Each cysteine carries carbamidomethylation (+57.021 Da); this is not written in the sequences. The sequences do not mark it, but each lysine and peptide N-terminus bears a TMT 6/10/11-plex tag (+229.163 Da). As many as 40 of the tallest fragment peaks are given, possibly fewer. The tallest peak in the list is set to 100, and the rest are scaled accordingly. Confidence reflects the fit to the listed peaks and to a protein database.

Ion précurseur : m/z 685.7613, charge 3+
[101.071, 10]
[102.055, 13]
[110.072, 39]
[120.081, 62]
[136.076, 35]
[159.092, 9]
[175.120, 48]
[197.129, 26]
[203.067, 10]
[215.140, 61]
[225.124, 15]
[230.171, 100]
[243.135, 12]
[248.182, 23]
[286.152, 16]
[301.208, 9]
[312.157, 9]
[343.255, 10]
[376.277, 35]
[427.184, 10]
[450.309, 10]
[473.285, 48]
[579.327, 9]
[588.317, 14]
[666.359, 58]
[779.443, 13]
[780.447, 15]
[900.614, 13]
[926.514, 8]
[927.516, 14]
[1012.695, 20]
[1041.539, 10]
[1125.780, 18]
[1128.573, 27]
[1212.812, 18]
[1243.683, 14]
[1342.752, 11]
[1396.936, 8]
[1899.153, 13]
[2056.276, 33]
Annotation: 175.120 y1, 473.285 y4, 588.317 y5, 301.208 b1, 450.309 b4++, 1012.695 b5, 1125.780 b6, 1212.812 b7, 1396.936 b9, 286.152 y2-NH3, 101.071 immonium Q, 230.171 whole tag
Candidates: {"ALKQLLSLAAN[Deamidated]GIQR": 0.99}
Calculated monoisotopic mass: 2054.2618 Da
Protein match: Nucleoporin p58/p45 (NUP58, Q9BVL2)
Position in protein: 289-303
Taxon: Homo sapiens
Observed mass: 2054.262 Da
Order not shown by the fragments: L2-Q4, L8-A9, G12-Q14

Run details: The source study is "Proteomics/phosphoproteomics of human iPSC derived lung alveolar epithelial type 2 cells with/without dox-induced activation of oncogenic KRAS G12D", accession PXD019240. Source organism: Homo sapiens. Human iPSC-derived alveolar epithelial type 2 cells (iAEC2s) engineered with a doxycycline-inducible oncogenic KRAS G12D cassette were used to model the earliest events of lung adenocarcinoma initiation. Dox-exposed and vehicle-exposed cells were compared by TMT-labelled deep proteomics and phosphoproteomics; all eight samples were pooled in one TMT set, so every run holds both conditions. Sample conditions: strain: iPSC line with NKX2-1 GFP and SFTPC tdTomato reporters; material: iPSC-derived alveolar epithelial type 2 cells; genotype: doxycycline-inducible KRAS G12D in AAVS1; extract: whole proteome; tmt mix: doxycycline vs vehicle. The enzyme used for digestion was trypsin. MS used: Q Exactive HF-X. Multiply charged fragments may be listed at their singly charged m/z, since the data were charge-deconvoluted.